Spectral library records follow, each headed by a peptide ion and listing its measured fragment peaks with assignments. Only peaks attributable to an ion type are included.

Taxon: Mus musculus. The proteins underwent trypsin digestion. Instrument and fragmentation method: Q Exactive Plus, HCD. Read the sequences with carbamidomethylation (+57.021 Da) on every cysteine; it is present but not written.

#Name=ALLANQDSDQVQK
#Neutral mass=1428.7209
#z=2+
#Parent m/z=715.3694
"peak_mz","Relative","annotation"
"101.071","156","immonium Q"
"129.102","301","y1-18"
"130.086","196","y1-17"
"147.113","303","y1"
"157.133","655","a2"
"185.128","1000","b2"
"258.145","158","y2-17"
"275.170","163","y2"
"298.212","447","b3"
"374.241","107","y3"
"502.300","152","y4"
"704.354","235","y6"
"819.383","382","y7"
"930.420","163","y8-17"
"947.441","183","y8"
"1044.448","91","y9-17"
"1061.483","439","y9"
"1115.488","104","y10-17"
"1132.518","519","y10"
P(correct): 99%